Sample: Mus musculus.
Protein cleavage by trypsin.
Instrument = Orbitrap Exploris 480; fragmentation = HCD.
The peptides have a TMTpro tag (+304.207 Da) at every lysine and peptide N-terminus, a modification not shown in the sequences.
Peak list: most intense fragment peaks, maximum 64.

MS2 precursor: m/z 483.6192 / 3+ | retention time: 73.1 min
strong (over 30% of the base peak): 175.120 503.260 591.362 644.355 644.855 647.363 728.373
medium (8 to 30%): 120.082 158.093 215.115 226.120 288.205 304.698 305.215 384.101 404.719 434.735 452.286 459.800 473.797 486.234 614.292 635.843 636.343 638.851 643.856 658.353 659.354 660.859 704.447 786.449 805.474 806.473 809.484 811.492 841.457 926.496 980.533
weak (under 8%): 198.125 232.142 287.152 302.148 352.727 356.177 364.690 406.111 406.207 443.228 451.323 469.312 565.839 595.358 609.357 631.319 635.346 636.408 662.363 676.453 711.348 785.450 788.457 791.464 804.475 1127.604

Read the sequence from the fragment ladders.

Taking the precursor at m/z 483.6192 with its charge of 3+, we get a neutral mass of 1447.836 Da.

y ladder (C-terminus first), start = water + proton (19.018):
y1 175.120: +156.102 = R
y2 232.142: +57.022 = G
y4 406.207: +174.065 = a gap consistent with A + C, or S + S
y5 503.260: +97.053 = P
y6 631.319: +128.059 = Q
y7 728.373: +97.054 = P
y8 841.457: +113.084 = L/I
Final y -> MH+: 607.39 = a gap consistent with F + R, after taking off the terminal +304.21

Reading, N- to C-terminus: <607.39>LPQP<174.065>GR (unresolved stretches are given as masses). Mass does not tell L from I, so L stands for either.

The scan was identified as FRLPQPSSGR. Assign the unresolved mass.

(tmtpro)-FR accounts for the 607.39 gap (calc. 607.377).
SS accounts for the 174.065 gap (calc. 174.064).
Peptide mass: 1447.822 Da (calculated).

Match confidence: 0.99
What each peak is: 175.120: y1 | 232.142: y2 | 406.207: y4 | 503.260: y5 | 631.319: y6 | 728.373: y7 | 364.690: y7(2+) | 841.457: y8 | 452.286: b1 | 304.698: b2(2+) | 473.797: b5(2+) | 565.839: b7(2+) | 609.357: b8(2+) | 158.093: y1-NH3 | 215.115: y2-NH3 | 302.148: y3-NH3 | 486.234: y5-NH3 | 614.292: y6-NH3 | 711.348: y7-NH3 | 356.177: y7-NH3(2+) | 980.533: y9-NH3 | 591.362: b2-NH3 | 704.447: b3-NH3 | 352.727: b3-NH3(2+) | 198.125: internal-PQ-CO | 226.120: internal-PQ | 120.082: F immonium | 305.215: tag ion